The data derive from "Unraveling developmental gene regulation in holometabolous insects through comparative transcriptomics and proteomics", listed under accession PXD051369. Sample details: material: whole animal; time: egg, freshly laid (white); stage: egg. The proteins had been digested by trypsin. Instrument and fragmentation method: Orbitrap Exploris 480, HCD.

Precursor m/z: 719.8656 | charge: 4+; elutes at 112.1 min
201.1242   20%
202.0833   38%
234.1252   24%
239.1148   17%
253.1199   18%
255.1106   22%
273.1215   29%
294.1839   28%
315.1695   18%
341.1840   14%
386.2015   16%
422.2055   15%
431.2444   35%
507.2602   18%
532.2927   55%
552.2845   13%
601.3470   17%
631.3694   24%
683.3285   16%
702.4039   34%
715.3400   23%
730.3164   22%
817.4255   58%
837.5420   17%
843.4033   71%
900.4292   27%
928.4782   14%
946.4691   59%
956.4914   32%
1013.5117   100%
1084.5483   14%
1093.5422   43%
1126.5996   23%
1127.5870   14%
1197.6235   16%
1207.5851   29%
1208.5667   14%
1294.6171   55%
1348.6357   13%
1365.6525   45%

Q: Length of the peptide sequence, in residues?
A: 26 residues.

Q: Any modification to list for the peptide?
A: No, none.

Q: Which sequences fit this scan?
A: IAETHYQIGLANSLASNFEDAVTHFK (prob. 0.99)

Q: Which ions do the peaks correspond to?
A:
m/z 1013.5117: b9
m/z 843.4033: b7
m/z 946.4691: y8
m/z 817.4255: y7
m/z 532.2927: y4
m/z 1294.6171: y11
m/z 1365.6525: y12
m/z 1093.5422: y9
m/z 202.0833: int NS
m/z 431.2444: y3
m/z 702.4039: y6
m/z 956.4914: b8
m/z 1207.5851: y10
m/z 273.1215: int ANS
m/z 294.1839: y2
m/z 715.3400: b6
m/z 1126.5996: b10
m/z 255.1106: int ANS-H2O
m/z 201.1242: int SL
m/z 315.1695: int NSL
m/z 507.2602: b9++
m/z 239.1148: int TH
m/z 683.3285: y12++
m/z 1197.6235: b11
m/z 422.2055: b7++
m/z 552.2845: b5
m/z 1348.6357: y12-NH3

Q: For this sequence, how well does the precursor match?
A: The m/z should be 719.8608 in theory, so the error is +6.7 ppm.

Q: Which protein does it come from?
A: Tetratricopeptide SHNi-TPR domain-containing protein (A0A8R2ALJ9), residues 259 to 284.

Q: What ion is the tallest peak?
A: m/z 1013.5117 is assigned as b9, that is, the first 9 residues (IAETHYQIG), charge 1+.

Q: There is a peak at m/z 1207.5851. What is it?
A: The m/z 1207.5851 peak is y10, meaning the last 10 residues (NFEDAVTHFK), charge 1+.